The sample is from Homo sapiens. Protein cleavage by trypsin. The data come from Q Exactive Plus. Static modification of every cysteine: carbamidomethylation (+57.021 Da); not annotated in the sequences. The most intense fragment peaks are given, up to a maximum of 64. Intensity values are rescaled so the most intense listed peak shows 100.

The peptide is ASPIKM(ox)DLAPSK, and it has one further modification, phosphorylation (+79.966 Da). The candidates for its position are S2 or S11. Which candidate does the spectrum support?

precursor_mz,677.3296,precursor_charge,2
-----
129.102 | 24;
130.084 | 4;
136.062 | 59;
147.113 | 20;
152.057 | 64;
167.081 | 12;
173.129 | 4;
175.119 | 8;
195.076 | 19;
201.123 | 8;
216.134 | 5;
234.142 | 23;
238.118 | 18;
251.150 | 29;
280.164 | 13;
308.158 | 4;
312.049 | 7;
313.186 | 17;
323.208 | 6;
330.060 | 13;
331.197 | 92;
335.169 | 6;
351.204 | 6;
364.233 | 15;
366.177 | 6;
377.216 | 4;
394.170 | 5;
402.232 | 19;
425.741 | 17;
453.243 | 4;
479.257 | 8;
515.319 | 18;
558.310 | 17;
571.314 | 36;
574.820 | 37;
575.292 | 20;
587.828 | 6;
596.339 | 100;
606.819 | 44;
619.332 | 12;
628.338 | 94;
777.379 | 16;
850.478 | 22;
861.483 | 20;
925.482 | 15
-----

y2 at 234.142, y3 at 331.197 and y4 at 402.232 can be explained by S2 but not by S11. The site is S2: AS(ph)PIKM(ox)DLAPSK.

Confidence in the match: 99%
Ions assigned:
y1-H2O 129.102
y1-NH3 130.084
y1 147.113
y2-H2O 216.134
y2 234.142
b3-H3PO4 238.118
y3-H2O 313.186
y3 331.197
b4-H3PO4 351.204
y4 402.232
y8^2 453.243
y5 515.319
y10^2 558.310
prec-H3PO4^2 628.338
y7 777.379
b9-H3PO4 925.482